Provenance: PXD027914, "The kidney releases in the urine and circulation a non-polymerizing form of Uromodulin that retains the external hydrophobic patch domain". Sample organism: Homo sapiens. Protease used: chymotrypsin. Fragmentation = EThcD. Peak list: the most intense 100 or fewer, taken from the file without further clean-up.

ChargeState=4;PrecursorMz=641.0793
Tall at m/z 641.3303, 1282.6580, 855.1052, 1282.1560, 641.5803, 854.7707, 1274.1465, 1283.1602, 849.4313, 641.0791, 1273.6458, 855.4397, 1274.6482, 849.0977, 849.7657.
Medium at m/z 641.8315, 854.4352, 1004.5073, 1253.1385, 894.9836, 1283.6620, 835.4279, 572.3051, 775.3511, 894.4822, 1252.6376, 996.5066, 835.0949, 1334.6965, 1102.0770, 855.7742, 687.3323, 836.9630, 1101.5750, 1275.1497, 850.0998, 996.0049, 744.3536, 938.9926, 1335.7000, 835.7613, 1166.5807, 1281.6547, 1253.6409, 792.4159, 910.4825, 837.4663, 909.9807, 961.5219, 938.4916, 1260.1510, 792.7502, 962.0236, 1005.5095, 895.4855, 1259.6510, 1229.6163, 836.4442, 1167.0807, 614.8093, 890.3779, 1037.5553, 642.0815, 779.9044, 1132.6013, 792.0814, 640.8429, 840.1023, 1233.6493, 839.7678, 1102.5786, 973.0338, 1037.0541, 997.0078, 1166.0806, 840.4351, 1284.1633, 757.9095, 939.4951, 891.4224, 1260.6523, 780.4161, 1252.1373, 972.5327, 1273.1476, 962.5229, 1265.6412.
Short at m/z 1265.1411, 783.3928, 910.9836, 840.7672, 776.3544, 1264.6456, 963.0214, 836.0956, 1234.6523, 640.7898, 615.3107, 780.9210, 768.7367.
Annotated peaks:
* 775.35 = z6
* 890.38 = z7
* 614.81 = z10 2+
* 779.90 = z13 2+
* 909.98 = z15 2+
* 938.49 = z16 2+
* 996.00 = z17 2+
* 1166.08 = z20 2+
* 572.31 = c5
* 687.33 = c6
* 744.35 = c7
* 891.42 = c8
* 1004.51 = c9
* 1132.60 = c10
* 1233.65 = c11
* 1334.70 = c12
* 894.48 = c16 2+
* 972.53 = c17 2+
* 1037.05 = c18 2+
* 1101.58 = c19 2+
* 792.08 = c21 3+
* 776.35 = z6+H
* 1229.62 = z10+H
* 641.08 = precursor 4+
* 854.44 = precursor 3+
* 615.31 = z10 2+ iso1
* 641.33 = precursor 4+ iso1
* 641.58 = precursor 4+ iso2
* 641.83 = precursor 4+ iso3
* 792.42 = c21 3+ iso1
* 792.75 = c21 3+ iso2
* 854.77 = precursor 3+ iso1
* 855.11 = precursor 3+ iso2
* 855.44 = precursor 3+ iso3
* 894.98 = c16 2+ iso1
* 895.49 = c16 2+ iso2
* 910.48 = z15 2+ iso1
* 910.98 = z15 2+ iso2
* 938.99 = z16 2+ iso1
* 939.50 = z16 2+ iso2
* 973.03 = c17 2+ iso1
* 996.51 = z17 2+ iso1
* 997.01 = z17 2+ iso2
* 1005.51 = c9 iso1
* 1037.56 = c18 2+ iso1
* 1102.08 = c19 2+ iso1
* 1102.58 = c19 2+ iso2
* 1166.58 = z20 2+ iso1
* 1167.08 = z20 2+ iso2
* 1234.65 = c11 iso1
* 1335.70 = c12 iso1
Possible peptides:
  TINPEDGFIKTTKPLDREETAW (confident)
Calculated mass: 2560.2809 Da; Matched intensity: 51%; Backbone bonds with an ion: 15 of 21; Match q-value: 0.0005; From protein: Cadherin-11 (CDH11, P55287); Residues: 432-453; Neutral mass: 2560.288 Da